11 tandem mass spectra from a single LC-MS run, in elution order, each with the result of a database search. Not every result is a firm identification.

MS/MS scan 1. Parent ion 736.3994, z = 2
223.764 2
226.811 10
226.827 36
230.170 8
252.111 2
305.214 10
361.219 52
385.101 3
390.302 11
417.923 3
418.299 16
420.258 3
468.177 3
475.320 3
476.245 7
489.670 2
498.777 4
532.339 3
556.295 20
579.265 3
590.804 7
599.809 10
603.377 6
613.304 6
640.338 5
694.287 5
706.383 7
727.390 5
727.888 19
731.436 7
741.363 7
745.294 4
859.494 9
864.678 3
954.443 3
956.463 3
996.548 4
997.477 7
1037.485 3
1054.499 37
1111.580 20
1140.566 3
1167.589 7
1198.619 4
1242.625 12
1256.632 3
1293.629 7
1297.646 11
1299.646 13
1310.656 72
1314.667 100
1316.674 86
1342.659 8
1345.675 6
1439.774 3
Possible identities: {"[TMTpro]-LGGAQQHDSVR": "99%"}
Matched peaks:
  305.214 cleaved tag
  361.219 y3
  390.302 a1
  418.299 b1
  475.320 b2
  476.245 y4
  498.777 b7²⁺
  532.339 b3
  556.295 b8²⁺
  590.804 b9-H2O²⁺
  599.809 b9²⁺
  603.377 b4
  613.304 y5
  640.338 b10-H2O²⁺
  727.390 precursor-H2O²⁺
  727.888 precursor-NH3²⁺
  731.436 b5
  741.363 y6
  859.494 b6
  996.548 b7
  997.477 y9
  1054.499 y10
  1111.580 b8
  1198.619 b9

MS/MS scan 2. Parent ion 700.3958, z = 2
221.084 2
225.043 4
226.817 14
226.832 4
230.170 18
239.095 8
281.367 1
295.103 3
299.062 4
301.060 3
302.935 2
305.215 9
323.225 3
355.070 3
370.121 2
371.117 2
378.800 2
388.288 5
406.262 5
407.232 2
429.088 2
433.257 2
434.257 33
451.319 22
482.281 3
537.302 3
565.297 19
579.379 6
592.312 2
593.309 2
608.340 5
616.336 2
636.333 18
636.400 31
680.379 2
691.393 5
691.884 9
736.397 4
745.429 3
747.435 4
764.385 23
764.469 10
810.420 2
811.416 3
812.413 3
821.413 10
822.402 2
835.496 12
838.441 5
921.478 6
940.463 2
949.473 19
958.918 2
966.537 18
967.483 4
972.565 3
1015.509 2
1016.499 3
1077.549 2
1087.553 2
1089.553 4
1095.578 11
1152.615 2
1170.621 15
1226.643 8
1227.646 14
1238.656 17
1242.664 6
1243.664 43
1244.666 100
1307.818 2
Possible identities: {"[TMTpro]-EMAQGQK[TMTpro]": "99%"}
Matched peaks:
  305.215 cleaved tag
  406.262 a1
  434.257 b1
  451.319 y1
  537.302 a2
  565.297 b2
  579.379 y2
  608.340 a3
  636.333 b3
  636.400 y3
  691.393 precursor-H2O²⁺
  691.884 precursor-NH3²⁺
  736.397 a4
  747.435 y4-NH3
  764.385 b4
  821.413 b5
  835.496 y5
  921.478 a6
  949.473 b6
  966.537 y6

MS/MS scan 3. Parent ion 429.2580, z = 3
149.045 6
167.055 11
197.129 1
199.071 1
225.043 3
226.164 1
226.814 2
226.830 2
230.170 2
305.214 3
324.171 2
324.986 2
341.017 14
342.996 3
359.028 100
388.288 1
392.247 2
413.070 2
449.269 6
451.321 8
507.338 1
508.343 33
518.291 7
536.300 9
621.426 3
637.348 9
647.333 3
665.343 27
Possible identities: {"[TMTpro]-SGSELGK[TMTpro]": "99%"}
Matched peaks:
  226.164 y1²⁺
  305.214 cleaved tag
  392.247 b1
  449.269 b2
  451.321 y1
  508.343 y2
  518.291 b3-H2O
  536.300 b3
  621.426 y3
  637.348 a4
  647.333 b4-H2O
  665.343 b4

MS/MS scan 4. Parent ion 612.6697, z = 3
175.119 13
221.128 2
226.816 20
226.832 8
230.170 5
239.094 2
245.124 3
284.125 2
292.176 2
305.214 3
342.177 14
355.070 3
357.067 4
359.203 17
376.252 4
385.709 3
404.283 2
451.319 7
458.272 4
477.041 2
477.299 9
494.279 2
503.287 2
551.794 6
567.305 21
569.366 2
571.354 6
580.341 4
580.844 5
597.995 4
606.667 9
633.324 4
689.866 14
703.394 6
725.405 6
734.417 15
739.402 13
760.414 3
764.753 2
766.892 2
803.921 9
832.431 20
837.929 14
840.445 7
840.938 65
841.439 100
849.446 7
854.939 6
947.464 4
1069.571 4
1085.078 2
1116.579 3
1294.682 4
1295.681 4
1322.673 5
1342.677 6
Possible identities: {"[TMTpro]-ATPEGARDYLVPSR": "99%"}
Matched peaks:
  175.119 y1
  221.128 y4-NH3²⁺
  245.124 y2-NH3
  284.125 internal-PEG
  305.214 cleaved tag
  342.177 y3-NH3
  359.203 y3
  376.252 b1
  458.272 y4
  477.299 b2
  494.279 b7²⁺
  551.794 b8²⁺
  567.305 y10²⁺
  571.354 y5
  606.667 precursor-H2O³⁺
  633.324 b9²⁺
  689.866 b10²⁺
  703.394 b4
  734.417 y6
  739.402 b11²⁺
  760.414 b5
  849.446 y7
  1116.579 y10-NH3
  1342.677 y12-NH3

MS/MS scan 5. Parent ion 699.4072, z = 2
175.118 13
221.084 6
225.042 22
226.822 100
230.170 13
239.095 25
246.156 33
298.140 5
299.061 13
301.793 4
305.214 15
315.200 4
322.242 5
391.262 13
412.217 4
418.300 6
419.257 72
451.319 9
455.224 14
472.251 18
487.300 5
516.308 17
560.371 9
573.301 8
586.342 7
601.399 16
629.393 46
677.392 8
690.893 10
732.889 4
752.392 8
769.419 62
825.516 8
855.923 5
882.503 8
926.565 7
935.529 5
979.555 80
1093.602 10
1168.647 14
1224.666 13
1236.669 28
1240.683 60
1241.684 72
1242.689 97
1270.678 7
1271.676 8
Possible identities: {"[TMTpro]-NPIPVTPEAR": "99%"}
Matched peaks:
  175.118 y1
  246.156 y2
  298.140 internal-PEA
  305.214 cleaved tag
  391.262 a1
  419.257 b1
  455.224 y4-NH3
  472.251 y4
  516.308 b2
  573.301 y5
  601.399 a3
  629.393 b3
  690.893 precursor-NH3²⁺
  752.392 y7-NH3
  769.419 y7
  825.516 b5
  882.503 y8
  926.565 b6
  979.555 y9

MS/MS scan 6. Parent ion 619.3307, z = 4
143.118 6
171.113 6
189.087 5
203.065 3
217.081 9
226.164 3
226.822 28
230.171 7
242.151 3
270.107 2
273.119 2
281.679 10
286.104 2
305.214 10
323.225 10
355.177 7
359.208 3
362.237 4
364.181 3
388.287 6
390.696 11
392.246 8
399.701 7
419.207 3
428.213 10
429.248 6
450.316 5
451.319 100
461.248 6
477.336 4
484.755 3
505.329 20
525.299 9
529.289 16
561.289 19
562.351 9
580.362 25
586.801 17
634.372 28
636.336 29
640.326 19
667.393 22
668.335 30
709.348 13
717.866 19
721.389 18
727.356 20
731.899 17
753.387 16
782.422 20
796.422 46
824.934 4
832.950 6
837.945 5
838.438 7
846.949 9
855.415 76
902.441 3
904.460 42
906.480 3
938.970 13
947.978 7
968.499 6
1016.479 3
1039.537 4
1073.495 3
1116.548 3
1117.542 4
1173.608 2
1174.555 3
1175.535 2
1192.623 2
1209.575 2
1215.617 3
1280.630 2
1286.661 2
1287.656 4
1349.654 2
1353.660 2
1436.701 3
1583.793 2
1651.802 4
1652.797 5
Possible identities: {"[TMTpro]-SLETGNFRPVGETDSEK[TMTpro]": "99%"}
Matched peaks:
  189.087 internal-TD-CO
  203.065 internal-DS
  217.081 internal-TD
  226.164 y1²⁺
  273.119 internal-TGN
  281.679 y2-H2O²⁺
  305.214 cleaved tag
  392.246 b1
  451.319 y1
  477.336 a2
  505.329 b2
  562.351 y2-H2O
  580.362 y2
  634.372 b3
  667.393 y3
  731.899 b11²⁺
  782.422 y4
  796.422 b12²⁺
  837.945 b13-H2O²⁺
  838.438 b13-NH3²⁺
  846.949 b13²⁺
  904.460 b14²⁺
  906.480 b6
  938.970 b15-H2O²⁺
  947.978 b15²⁺
  1192.623 b8-NH3

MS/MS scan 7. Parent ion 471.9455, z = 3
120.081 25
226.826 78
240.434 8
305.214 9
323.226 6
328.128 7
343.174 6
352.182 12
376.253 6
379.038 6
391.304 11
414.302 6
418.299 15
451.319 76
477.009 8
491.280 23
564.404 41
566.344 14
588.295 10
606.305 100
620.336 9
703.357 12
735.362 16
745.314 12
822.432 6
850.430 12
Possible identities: {"[TMTpro]-ADDPFIK[TMTpro]": "99%"}
Matched peaks:
  120.081 immonium F
  305.214 cleaved tag
  376.253 b1
  451.319 y1
  491.280 b2
  564.404 y2
  588.295 b3-H2O
  606.305 b3
  703.357 b4
  822.432 a5
  850.430 b5

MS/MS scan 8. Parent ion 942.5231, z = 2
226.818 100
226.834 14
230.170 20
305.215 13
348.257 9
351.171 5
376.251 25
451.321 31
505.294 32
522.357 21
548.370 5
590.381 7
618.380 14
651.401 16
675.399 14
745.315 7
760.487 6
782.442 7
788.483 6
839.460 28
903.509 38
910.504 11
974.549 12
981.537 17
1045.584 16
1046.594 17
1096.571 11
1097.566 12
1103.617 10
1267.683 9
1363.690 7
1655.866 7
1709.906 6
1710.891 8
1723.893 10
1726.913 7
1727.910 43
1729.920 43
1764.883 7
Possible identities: {"[TMTpro]-AELGLDAAGMEAK[TMTpro]": "99%"}
Matched peaks:
  305.215 cleaved tag
  348.257 a1
  376.251 b1
  451.321 y1
  505.294 b2
  522.357 y2
  590.381 a3
  618.380 b3
  651.401 y3
  675.399 b4
  760.487 a5
  782.442 y4
  788.483 b5
  839.460 y5
  903.509 b6
  910.504 y6
  974.549 b7
  981.537 y7
  1045.584 b8
  1046.594 b8 13C
  1096.571 y8
  1097.566 y8 13C

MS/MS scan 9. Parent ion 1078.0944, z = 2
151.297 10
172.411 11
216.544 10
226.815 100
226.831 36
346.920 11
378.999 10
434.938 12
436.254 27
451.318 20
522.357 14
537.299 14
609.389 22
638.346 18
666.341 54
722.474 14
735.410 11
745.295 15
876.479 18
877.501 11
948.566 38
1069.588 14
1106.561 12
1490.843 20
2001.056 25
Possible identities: {"[TMTpro]-MTEPLTETPELSAK[TMTpro]": "99%"}
Matched peaks:
  436.254 b1
  451.318 y1
  522.357 y2
  537.299 b2
  609.389 y3
  638.346 a3
  666.341 b3
  722.474 y4
  876.479 b5
  948.566 y6
  1069.588 precursor-NH3²⁺
  1106.561 b7

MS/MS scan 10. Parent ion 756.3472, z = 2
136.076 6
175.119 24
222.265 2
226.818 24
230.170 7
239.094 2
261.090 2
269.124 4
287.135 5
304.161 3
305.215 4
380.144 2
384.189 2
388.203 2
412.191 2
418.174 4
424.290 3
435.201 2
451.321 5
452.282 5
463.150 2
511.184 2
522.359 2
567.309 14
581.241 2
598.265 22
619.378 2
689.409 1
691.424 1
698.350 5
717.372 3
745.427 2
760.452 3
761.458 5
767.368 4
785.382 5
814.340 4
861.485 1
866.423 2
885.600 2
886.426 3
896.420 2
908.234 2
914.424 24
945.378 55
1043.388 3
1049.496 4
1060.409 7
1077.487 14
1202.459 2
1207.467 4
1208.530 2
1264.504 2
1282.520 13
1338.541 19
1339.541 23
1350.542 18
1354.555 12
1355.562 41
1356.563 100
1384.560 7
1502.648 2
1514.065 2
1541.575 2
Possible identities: {"[TMTpro]-FDMSEYMER": "99%"}
Matched peaks:
  136.076 immonium Y
  175.119 y1
  287.135 y2-NH3
  304.161 y2
  305.215 cleaved tag
  380.144 internal-SEY
  418.174 y3-NH3
  424.290 a1
  435.201 y3
  452.282 b1
  463.150 internal-DMSE
  511.184 internal-MSEY
  567.309 b2
  581.241 y4-NH3
  598.265 y4
  698.350 b3
  767.368 b4-H2O
  785.382 b4
  814.340 y6
  886.426 a5
  896.420 b5-H2O
  914.424 b5
  945.378 y7
  1043.388 y8-NH3
  1049.496 a6
  1060.409 y8
  1077.487 b6
  1208.530 b7

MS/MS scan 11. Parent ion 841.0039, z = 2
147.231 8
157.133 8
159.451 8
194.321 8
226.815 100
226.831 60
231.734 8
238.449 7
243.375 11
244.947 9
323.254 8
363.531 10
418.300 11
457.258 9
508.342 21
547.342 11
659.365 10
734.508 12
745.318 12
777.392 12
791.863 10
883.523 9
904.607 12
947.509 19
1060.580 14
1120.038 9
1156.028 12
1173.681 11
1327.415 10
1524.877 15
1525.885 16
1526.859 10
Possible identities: {"[TMTpro]-LEDDGILIGK[TMTpro]": "50%", "[TMTpro]-LEDDGILLGK[TMTpro]": "50%"}
The sequence fits with Ile and with Leu.
Matched peaks (top candidate):
  418.300 b1
  508.342 y2
  547.342 b2
  734.508 y4
  777.392 b4
  904.607 y6
  947.509 b6
  1060.580 b7
  1173.681 b8

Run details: Digestion enzyme: trypsin. MS instrument: Orbitrap Fusion Lumos.